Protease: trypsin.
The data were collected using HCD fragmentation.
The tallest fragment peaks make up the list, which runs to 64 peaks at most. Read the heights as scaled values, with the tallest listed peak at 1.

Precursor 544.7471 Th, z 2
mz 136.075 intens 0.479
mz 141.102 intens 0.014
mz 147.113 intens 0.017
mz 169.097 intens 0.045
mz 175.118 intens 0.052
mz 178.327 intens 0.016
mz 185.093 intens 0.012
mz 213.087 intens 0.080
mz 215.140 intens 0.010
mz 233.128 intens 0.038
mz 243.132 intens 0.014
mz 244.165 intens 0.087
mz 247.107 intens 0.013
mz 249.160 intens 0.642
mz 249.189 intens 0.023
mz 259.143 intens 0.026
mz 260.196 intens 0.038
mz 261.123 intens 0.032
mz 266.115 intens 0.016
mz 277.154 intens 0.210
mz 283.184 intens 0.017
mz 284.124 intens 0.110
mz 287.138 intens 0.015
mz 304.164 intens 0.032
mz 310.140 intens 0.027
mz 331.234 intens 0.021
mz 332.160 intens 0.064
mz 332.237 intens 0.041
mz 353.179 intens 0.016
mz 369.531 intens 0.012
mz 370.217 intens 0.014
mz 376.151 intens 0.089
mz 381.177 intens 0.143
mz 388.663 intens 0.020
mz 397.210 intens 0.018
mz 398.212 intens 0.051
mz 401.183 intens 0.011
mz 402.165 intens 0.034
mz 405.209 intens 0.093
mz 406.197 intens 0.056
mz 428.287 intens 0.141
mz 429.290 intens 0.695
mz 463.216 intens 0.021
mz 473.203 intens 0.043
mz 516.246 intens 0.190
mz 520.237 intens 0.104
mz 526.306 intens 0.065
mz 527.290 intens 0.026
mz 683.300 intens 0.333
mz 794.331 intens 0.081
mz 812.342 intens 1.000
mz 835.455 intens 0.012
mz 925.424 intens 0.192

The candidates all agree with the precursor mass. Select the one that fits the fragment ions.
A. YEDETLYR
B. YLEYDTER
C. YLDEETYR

Final answer: B, YLEYDTER.

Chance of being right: 99%
Labelled peaks:
175.118,y1
304.164,y2
405.209,y3
520.237,y4
683.300,y5
812.342,y6
925.424,y7
463.216,y7²⁺
277.154,b2
406.197,b3
287.138,y2-NH3
794.331,y6-H2O
259.143,b2-H2O
249.160,a2
215.140,int(LE-CO)
243.132,int(LE)
136.075,immonium Y